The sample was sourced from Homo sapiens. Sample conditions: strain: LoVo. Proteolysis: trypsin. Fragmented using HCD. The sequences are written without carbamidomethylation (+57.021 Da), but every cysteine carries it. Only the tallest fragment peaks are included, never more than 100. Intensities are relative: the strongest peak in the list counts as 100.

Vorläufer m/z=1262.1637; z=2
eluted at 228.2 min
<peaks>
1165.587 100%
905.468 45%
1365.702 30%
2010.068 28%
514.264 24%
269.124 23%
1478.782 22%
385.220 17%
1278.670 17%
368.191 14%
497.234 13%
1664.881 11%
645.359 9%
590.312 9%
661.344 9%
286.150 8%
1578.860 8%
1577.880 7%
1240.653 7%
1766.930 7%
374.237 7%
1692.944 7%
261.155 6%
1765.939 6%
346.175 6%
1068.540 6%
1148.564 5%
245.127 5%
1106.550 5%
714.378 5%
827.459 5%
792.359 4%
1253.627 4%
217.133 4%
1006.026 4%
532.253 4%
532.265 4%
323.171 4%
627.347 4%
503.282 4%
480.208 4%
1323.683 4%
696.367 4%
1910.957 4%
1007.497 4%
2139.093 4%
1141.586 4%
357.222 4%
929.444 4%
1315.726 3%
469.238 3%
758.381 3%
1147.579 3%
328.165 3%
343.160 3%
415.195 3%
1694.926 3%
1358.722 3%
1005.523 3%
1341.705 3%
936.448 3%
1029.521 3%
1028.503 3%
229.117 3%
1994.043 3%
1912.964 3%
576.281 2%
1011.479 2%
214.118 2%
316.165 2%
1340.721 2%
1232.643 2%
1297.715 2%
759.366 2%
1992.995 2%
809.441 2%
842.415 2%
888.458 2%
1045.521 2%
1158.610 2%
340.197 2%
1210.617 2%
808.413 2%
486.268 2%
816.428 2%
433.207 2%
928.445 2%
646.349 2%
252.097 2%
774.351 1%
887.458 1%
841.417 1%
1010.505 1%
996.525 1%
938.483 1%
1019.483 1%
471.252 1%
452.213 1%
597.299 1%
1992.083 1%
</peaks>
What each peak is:
y2 +NK 261.16
y3 +I 374.24
y4 +E 503.28
y5 +S 590.31
y6 +A 661.34
y7 +F 808.41
y8 +P 905.47
y9 +Y 1068.54
y10 +P 1165.59
y11 +L 1278.67
y12 +S 1365.70
y13 +L 1478.78
y15 +SV 1664.88
y16 +T 1765.94
y18 +PF 2010.07
y18 2+ 1005.52
y19 +E 2139.09
b2 +[Carbamyl]-KN 286.15
b3 +V 385.22
b4 +E 514.26
b6 +PF 758.38
b9 +TSV 1045.52
b10 +L 1158.61
b12 +SL 1358.72
y8-H2O 887.46
y10-H2O 1147.58
y10-NH3 1148.56
y18-H2O 2+ 996.53
b2-NH3 269.12
b3-NH3 368.19
b4-NH3 497.23
b7-H2O 841.42
b8-H2O 928.45
b8-NH3 929.44
b9-NH3 1028.50
b10-NH3 1141.59
b12-H2O 1340.72
b12-NH3 1341.71
a3 357.22
a4 486.27
p-NH3 2+ 1253.63
int NV 214.12
int PF-CO 217.13
int VE 229.12
int PF 245.13
int PFA 316.17
int PFT-H2O 328.17
int NVE 343.16
int PFT 346.18
int PFTS 433.21
int PYPFA 576.28
int PFTSVL 645.36
y8-H2O iso1 888.46
y18 2+ iso1 1006.03
y16 iso1 1766.93
Hits:
#1 [Carbamyl]-KNVEPFTSVLSLPYPFASEINK, firm, 99%
Chemical formula: C117H179N27O35
Calculated monoisotopic mass: 2522.3057 Da
Precursor mass error: +2.8 ppm
Bonds covered: 17 of 21
From protein: Large ribosomal subunit protein uL1m (MRPL1, Q9BYD6)
Species: Homo sapiens
Measured neutral mass: 2522.313 Da